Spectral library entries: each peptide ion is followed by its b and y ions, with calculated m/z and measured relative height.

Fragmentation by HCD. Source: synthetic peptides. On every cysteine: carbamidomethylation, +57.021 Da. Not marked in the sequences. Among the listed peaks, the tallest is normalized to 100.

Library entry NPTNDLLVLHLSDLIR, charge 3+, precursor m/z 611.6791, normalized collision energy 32
    175.119(23.0) y1
    212.103(33.0) b2
    288.203(4.0) y2
    313.151(9.0) b3
    401.287(29.0) y3
    427.194(4.0) b4
    427.248(84.0) y7^2
    483.790(46.0) y8^2
    516.314(13.0) y4
    533.324(62.0) y9^2
    559.304(6.0) b10^2
    589.866(82.0) y10^2
    603.346(87.0) y5
    646.408(38.0) y11^2
    655.305(5.0) b6
    703.922(26.0) y12^2
    716.430(100.0) y6
    760.943(39.0) y13^2
    768.389(5.0) b7
    811.467(36.0) y14^2
    853.489(79.0) y7
    859.994(6.0) y15^2
    867.457(4.0) b8
    966.573(51.0) y8
    980.541(3.0) b9
    1065.641(24.0) y9
    1178.726(9.0) y10
    1291.810(2.0) y11

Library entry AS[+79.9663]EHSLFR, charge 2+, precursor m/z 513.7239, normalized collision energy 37
    175.119(22.0) y1
    322.187(13.0) y2
    330.185(38.0) y5^2
    435.271(20.0) y3
    522.303(100.0) y4
    659.362(29.0) y5
    788.405(2.0) y6

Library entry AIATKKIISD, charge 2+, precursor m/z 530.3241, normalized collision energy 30
    134.045(11.0) y1
    185.128(82.0) b2
    221.077(67.0) y2
    256.166(17.0) b3
    334.161(9.0) y3
    357.213(8.0) b4
    402.745(9.0) y7^2
    420.289(7.0) b8^2
    438.263(100.0) y8^2
    463.805(9.0) b9^2
    494.806(29.0) y9^2
    575.340(14.0) y5
    613.403(5.0) b6
    703.435(13.0) y6
    726.487(20.0) b7
    804.483(33.0) y7
    839.571(26.0) b8
    875.520(94.0) y8

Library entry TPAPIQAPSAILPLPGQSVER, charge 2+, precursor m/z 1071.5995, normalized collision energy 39
    175.119(16.0) y1
    199.108(20.0) b2
    270.145(25.0) b3
    304.162(2.0) y2
    367.198(15.0) b4
    403.230(3.0) y3
    480.282(6.0) b5
    490.262(5.0) y4
    608.340(8.0) b6
    618.321(3.0) y5
    675.342(2.0) y6
    679.377(7.0) b7
    772.395(34.0) y7
    885.479(3.0) y8
    982.532(69.0) y9
    1095.616(27.0) y10
    1208.700(14.0) y11
    1279.737(7.0) y12
    1366.769(7.0) y13
    1463.822(100.0) y14
    1534.859(28.0) y15
    1662.917(8.0) y16
    1776.001(3.0) y17
    1873.054(3.0) y18
    1944.091(2.0) y19

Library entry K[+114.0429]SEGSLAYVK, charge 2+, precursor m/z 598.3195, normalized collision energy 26
    147.113(57.0) y1
    246.181(53.0) y2
    330.177(48.0) b2
    394.201(4.0) b7^2
    409.245(41.0) y3
    459.220(40.0) b3
    475.733(7.0) b8^2
    480.282(26.0) y4
    516.241(7.0) b4
    525.267(3.0) b9^2
    593.366(14.0) y5
    603.273(10.0) b5
    680.398(12.0) y6
    716.357(12.0) b6
    737.419(64.0) y7
    787.394(34.0) b7
    866.462(100.0) y8
    950.458(42.0) b8
    953.494(74.0) y9
    1049.526(31.0) b9

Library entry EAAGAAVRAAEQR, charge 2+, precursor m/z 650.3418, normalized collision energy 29
    175.119(28.9) y1
    201.087(13.3) b2
    272.124(3.3) b3
    303.178(100.0) y2
    329.146(4.4) b4
    400.183(5.6) b5
    471.220(6.7) b6
    503.257(6.7) y4
    574.294(13.3) y5
    585.821(50.0) y12^2
    726.389(6.7) b8
    868.464(5.6) b10
    997.506(80.0) b11
    1125.565(20.0) b12

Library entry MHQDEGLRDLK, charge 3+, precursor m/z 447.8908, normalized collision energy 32
    147.113(51.0) y1
    260.197(84.0) y2
    269.107(100.0) b2
    351.219(6.0) y6^2
    375.224(2.0) y3
    397.165(10.0) b3
    415.740(9.0) y7^2
    473.254(4.0) y8^2
    484.224(2.0) b8^2
    512.192(8.0) b4
    531.325(4.0) y4
    537.283(10.0) y9^2
    541.738(30.0) b9^2
    598.280(2.0) b10^2
    605.812(21.0) y10^2
    644.409(1.0) y5
    698.256(1.0) b6
    701.430(8.0) y6
    830.473(7.0) y7
    945.500(11.0) y8
    1073.559(4.0) y9

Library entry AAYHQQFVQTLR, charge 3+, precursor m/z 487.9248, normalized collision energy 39
    143.081(21.0) b2
    175.119(83.0) y1
    286.135(2.0) b5^2
    288.203(19.0) y2
    350.164(3.0) b6^2
    389.251(44.0) y3
    443.204(18.0) b4
    517.309(100.0) y4
    571.262(22.0) b5
    578.815(5.0) y9^2
    616.378(37.0) y5
    699.321(27.0) b6
    763.446(14.0) y6
    846.389(7.0) b7
    891.505(9.0) y7
    1019.563(13.0) y8

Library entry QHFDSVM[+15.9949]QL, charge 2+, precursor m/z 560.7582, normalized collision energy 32
    132.102(23.0) y1
    260.160(31.0) y2
    266.125(24.0) b2
    357.664(8.0) b6^2
    407.196(22.0) y3
    413.193(16.0) b3
    431.182(16.0) b7^2
    528.220(9.0) b4
    615.252(36.0) b5
    714.321(100.0) b6
    861.356(48.0) b7
    989.415(6.0) b8

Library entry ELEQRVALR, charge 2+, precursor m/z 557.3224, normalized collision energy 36
    175.119(93.0) y1
    243.134(20.0) b2
    288.203(14.0) y2
    307.708(1.0) y5^2
    359.240(34.0) y3
    371.738(100.0) y6^2
    413.725(1.0) b7^2
    436.259(7.0) y7^2
    458.309(34.0) y4
    492.801(53.0) y8^2
    656.336(12.0) b5
    755.405(4.0) b6
    826.442(25.0) b7
    871.511(2.0) y7
    939.526(36.0) b8

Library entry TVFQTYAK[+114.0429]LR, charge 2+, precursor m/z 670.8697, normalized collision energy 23
    175.119(11.0) y1
    201.123(24.0) b2
    288.203(10.0) y2
    348.192(12.0) b3
    476.250(9.0) b4
    497.277(6.0) y7^2
    530.341(10.0) y3
    570.812(100.0) y8^2
    577.298(7.0) b5
    601.378(24.0) y4
    620.346(3.0) y9^2
    740.361(6.0) b6
    764.441(31.0) y5
    865.489(53.0) y6
    993.548(23.0) y7
    1053.536(6.0) b8
    1140.616(35.0) y8
    1166.620(6.0) b9